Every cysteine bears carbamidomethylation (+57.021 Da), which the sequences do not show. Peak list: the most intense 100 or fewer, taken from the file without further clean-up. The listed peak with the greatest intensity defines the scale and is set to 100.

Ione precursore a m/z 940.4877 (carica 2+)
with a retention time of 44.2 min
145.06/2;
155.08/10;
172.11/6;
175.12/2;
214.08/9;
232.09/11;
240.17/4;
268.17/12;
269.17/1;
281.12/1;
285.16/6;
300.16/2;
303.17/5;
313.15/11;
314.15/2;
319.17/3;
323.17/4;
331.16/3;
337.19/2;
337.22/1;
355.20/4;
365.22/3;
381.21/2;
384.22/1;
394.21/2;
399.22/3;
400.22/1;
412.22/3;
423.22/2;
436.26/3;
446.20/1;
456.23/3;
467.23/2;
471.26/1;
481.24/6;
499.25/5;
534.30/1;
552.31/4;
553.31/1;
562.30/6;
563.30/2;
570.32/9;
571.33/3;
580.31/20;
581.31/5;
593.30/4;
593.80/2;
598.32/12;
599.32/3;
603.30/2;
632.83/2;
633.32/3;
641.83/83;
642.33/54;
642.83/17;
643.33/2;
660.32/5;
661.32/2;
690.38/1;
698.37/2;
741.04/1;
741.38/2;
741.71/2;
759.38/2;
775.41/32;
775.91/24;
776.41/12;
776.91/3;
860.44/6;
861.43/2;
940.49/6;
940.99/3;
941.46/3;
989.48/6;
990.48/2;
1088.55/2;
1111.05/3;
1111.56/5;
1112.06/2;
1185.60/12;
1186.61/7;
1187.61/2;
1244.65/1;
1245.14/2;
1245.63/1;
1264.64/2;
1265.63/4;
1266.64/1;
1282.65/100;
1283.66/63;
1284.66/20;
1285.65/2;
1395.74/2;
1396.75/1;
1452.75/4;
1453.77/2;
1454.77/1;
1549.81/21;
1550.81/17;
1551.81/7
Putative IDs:
- SGSVPGLPPVETVGFHGSR: 99%
Modified residues: none; Monoisotopic mass: 1878.9588 Da; Precursor mass error: +1.1 ppm; Bond coverage: 16 of 18; Protein match: U5 small nuclear ribonucleoprotein TSSC4 (TSSC4, Q9Y5U2); Taxon: Homo sapiens; Neutral mass: 1878.961 Da
Assigned peaks: 175.12 is y1 | 319.17 is y3 | 456.23 is y4 | 603.30 is y5 | 660.32 is y6 | 759.38 is y7 | 860.44 is y8 | 989.48 is y9 | 1088.55 is y10 | 1185.60 is y11 | 593.30 is y11^2+ | 1282.65 is y12 | 641.83 is y12^2+ | 1395.74 is y13 | 698.37 is y13^2+ | 1452.75 is y14 | 1549.81 is y15 | 775.41 is y15^2+ | 145.06 is b2 | 232.09 is b3 | 331.16 is b4 | 598.32 is b7 | 741.38 is y7-H2O | 1264.64 is y12-H2O | 1265.63 is y12-NH3 | 632.83 is y12-H2O^2+ | 214.08 is b3-H2O | 313.15 is b4-H2O | 467.23 is b6-H2O | 580.31 is b7-H2O | 303.17 is a4 | 570.32 is a7 | 940.49 is prec^2+ | 155.08 is internal-PG | 268.17 is internal-PGL | 365.22 is internal-PGLP | 423.22 is internal-PPVE | 269.17 is internal-PGL iso1 | 314.15 is b4-H2O iso1 | 581.31 is b7-H2O iso1 | 593.80 is y11^2+ iso1 | 599.32 is b7 iso1 | 642.33 is y12^2+ iso1 | 642.83 is y12^2+ iso2 | 643.33 is y12^2+ iso3 | 661.32 is y6 iso1 | 775.91 is y15^2+ iso1 | 776.41 is y15^2+ iso2 | 776.91 is y15^2+ iso3 | 940.99 is prec^2+ iso1 | 990.48 is y9 iso1 | 1186.61 is y11 iso1 | 1187.61 is y11 iso2 | 1266.64 is y12-NH3 iso1 | 1283.66 is y12 iso1 | 1284.66 is y12 iso2 | 1285.65 is y12 iso3 | 1396.75 is y13 iso1 | 1550.81 is y15 iso1 | 1551.81 is y15 iso2

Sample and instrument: The sample under study is from Homo sapiens. Fragmentation: HCD.